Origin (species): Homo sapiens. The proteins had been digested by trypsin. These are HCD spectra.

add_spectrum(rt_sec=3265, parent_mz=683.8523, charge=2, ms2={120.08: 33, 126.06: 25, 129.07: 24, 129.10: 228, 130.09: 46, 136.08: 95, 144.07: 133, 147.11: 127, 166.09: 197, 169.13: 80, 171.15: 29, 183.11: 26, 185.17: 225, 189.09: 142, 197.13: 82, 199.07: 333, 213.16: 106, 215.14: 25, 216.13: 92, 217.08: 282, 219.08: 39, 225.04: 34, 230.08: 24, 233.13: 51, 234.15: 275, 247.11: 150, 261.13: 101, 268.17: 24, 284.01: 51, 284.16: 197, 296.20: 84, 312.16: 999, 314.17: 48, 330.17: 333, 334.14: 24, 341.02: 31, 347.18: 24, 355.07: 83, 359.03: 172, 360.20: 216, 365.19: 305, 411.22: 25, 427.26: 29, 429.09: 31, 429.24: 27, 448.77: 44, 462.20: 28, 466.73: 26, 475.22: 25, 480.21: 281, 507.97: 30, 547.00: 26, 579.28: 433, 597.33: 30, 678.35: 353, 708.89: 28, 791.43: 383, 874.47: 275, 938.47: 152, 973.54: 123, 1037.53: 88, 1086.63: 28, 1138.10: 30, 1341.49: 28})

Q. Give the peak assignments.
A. y1-18 (129.10); y1-17 (130.09); y1 (147.11); LV-28 internal (185.17); a2 (189.09); TL-18 internal (197.13); b2-18 (199.07); LV internal (213.16); TL internal (215.14); y2-18 (216.13); b2 (217.08); MS internal (219.08); M[Oxidation]L-28 internal (233.13); y2 (234.15); VM[Oxidation] internal (247.11); M[Oxidation]L internal (261.13); b3-18 (312.16); VVD internal (314.17); b3 (330.17); y3-18 (347.18); LVM[Oxidation] internal (360.20); y3 (365.19); b4-18 (411.22); LVVD internal (427.26); b4 (429.24); y4-18 (462.20); y4 (480.21); y5 (579.28); y6 (678.35); y7 (791.43); y8-64 (874.47); y8 (938.47); y9-64 (973.54); y9 (1037.53); y10-64 (1086.63)

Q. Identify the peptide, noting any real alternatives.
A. DTLVM[Oxidation]LVVDMSK
Chance of being right: 99%
Other candidates: none close

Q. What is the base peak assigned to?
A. m/z 312.16 = b3-18; the first 3 residues (DTL), charge 1+ after loss of water.

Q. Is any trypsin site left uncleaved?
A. The peptide contains none.

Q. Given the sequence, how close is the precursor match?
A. Calculation gives m/z 683.8515, hence an error of +1.2 ppm.

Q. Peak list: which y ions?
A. y1, y2, y3, y4, y5, y6, y7, y8 and y9.